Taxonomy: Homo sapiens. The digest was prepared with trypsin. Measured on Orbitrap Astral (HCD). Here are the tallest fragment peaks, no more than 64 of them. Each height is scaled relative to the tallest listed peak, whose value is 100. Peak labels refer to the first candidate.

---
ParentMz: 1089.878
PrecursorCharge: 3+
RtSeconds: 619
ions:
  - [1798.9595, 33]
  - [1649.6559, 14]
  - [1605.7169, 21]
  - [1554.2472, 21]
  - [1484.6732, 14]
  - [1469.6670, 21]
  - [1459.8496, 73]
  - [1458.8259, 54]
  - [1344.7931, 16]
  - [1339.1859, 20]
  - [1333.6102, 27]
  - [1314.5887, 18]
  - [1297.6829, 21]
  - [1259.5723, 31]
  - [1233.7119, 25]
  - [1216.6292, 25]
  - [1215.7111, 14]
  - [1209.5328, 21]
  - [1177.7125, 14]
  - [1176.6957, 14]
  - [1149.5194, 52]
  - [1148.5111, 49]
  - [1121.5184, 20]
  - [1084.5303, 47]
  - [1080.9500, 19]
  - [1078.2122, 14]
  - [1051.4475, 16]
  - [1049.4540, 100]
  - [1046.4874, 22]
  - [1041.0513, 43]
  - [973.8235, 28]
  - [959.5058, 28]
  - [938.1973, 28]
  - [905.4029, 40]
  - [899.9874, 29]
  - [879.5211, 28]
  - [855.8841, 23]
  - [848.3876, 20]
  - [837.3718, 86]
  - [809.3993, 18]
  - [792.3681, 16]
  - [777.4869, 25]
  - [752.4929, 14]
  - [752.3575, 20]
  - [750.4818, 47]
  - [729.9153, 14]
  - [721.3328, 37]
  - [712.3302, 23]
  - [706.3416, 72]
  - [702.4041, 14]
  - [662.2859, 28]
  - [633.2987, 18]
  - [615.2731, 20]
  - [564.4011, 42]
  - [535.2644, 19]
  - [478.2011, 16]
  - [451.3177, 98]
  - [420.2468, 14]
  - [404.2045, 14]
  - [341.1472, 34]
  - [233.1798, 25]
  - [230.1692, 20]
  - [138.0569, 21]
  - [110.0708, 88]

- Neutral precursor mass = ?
  By the relation M = (m/z − 1.00728) × 3, M is 3266.612 Da.

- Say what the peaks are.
  451.3177  y1 +K[TMTpro]
564.4011  y2 +L
750.4818  y3 +W
879.5211  y4 +E
1176.6957  y7 +PSL
1233.7119  y8 +G
1458.8259  y10 +PQ
729.9153  y10(2+)
1798.9595  y13 +PQD
899.9874  y13(2+)
420.2468  b1 +[TMTpro]-D
535.2644  b2 +D
706.3416  b4 +GN
837.3718  b5 +M
1049.4540  b7 +PD
1148.5111  b8 +V
1469.6670  b11 +PSH
905.4029  b14(2+) +PQD
1046.4874  b17(2+) +PQG
1259.5723  b21(2+)
1215.7111  y8-H2O
959.5058  y14-H2O(2+)
1314.5887  b10-H2O
341.1472  int(PQD)
478.2011  int(HPQD)
633.2987  int(PDVPSH)
662.2859  int(PSHPQD)
110.0708  imm H
1149.5194  b8 iso1

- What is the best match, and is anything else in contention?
  [TMTpro]-DDGNMPDVPSHPQDPQGPSLEWLK[TMTpro]
Conf.: confident